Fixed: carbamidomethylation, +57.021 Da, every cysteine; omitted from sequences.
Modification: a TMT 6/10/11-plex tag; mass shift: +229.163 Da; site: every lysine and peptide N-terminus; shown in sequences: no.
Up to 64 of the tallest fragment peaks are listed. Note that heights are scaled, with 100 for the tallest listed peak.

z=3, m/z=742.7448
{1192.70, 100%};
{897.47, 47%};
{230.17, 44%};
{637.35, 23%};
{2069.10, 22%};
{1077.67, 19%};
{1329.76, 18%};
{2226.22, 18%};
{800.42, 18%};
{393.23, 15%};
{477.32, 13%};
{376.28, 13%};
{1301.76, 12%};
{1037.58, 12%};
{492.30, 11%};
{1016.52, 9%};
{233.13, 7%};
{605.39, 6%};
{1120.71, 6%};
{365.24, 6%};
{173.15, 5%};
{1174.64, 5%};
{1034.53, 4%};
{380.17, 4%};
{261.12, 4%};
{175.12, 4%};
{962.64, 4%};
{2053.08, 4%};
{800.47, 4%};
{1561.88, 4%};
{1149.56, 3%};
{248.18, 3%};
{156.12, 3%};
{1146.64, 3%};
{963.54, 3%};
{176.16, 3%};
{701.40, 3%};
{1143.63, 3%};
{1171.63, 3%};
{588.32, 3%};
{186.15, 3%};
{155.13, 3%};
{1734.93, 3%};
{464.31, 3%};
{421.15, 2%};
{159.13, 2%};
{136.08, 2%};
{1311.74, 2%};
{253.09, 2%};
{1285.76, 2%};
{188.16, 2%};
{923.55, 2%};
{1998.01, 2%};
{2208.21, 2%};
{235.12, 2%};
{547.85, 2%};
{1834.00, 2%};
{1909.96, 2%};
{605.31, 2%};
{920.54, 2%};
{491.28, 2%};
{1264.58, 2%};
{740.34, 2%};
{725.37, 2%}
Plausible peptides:
- YVLKDDHPYCTK	0.99
Formula: C93[13C]12H163N20[15N]3O27S; Mass error: +0.1 ppm; Matched intensity: 78%; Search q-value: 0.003; Measured neutral mass: 2225.213 Da; Stretches of unproven order: none
Peak annotations: 136.08 immonium Y | 230.17 whole tag | 233.13 internal PY-CO | 235.12 internal HP | 253.09 internal DH | 261.12 internal PY | 365.24 a1 | 376.28 y1 | 393.23 b1 | 421.15 internal PYC | 464.31 a2 | 477.32 y2 | 492.30 b2 | 588.32 internal KDD | 605.39 b3 | 637.35 y3 | 701.40 internal LKDD | 800.42 y4 | 897.47 y5 | 962.64 b4 | 1016.52 y6-H2O | 1034.53 y6 | 1077.67 b5 | 1149.56 y7 | 1192.70 b6 | 1264.58 y8 | 1301.76 a7 | 1311.74 b7-H2O | 1329.76 b7 | 1734.93 y10 | 1834.00 y11 | 2226.22 p

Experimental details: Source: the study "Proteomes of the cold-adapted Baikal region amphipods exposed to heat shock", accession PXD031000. Recorded for this sample: organism: Eulimnogammarus verrucosus; material: whole body; mixed conditions: heat shock (24.6 °C, 24 h), control 6 °C before and after exposition, pooled reference. Proteins were digested with trypsin. Which instrument? Q Exactive. Fragment peaks have been charge-reduced to 1+ wherever their charge could be determined.